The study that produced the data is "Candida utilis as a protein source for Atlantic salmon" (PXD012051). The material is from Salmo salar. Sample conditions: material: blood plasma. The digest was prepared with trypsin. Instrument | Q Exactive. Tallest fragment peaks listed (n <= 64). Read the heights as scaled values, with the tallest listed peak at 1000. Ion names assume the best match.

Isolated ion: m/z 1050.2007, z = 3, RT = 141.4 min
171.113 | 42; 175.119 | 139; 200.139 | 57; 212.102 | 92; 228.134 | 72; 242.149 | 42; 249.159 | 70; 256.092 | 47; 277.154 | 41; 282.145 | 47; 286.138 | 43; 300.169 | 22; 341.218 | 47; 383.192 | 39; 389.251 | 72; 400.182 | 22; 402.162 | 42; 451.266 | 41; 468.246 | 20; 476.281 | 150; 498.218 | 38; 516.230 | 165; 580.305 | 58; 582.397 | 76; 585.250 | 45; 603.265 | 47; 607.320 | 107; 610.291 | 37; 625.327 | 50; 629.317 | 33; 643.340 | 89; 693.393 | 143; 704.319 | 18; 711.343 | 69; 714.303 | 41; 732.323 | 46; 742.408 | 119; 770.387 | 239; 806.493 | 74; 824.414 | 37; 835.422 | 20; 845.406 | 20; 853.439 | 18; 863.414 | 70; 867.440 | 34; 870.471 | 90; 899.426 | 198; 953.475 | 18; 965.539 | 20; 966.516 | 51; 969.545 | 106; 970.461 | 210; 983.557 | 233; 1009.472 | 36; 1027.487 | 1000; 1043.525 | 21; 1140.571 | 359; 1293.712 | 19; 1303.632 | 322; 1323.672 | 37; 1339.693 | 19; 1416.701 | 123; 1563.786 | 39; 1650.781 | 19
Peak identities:
y1	175.119
y3	389.251
y4	476.281
y5	607.320
y6	770.387
y7	899.426
y8	970.461
y9	1027.487
y10	1140.571
y11	1303.632
y13	1563.786
b4	402.162
b6	643.340
b7	742.408
b8	870.471
b9	983.557
y9-H2O	1009.472
b3-H2O	256.092
b6-H2O	625.327
b8-NH3	853.439
b9-H2O	965.539
b9-NH3	966.516
int(LG)	171.113
int(VQ-CO)	200.139
int(VQ)	228.134
int(QL)	242.149
int(LY-CO)	249.159
int(LY)	277.154
int(LVQ)	341.218
int(PTTTD)	516.230
int(PTTTDS)	603.265
Candidate: DSAQKLVQLPTTTDSFLYLGAEYMSTIR [firm, 99%]
Modified residues: none | Calculated monoisotopic mass: 3147.5798 Da | Precursor mass error: +0.1 ppm | Matched intensity: 73% | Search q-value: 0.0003 | Order taken from the database: D1-Q4, K5-L6, P10-S15, F16-L17, T26-I27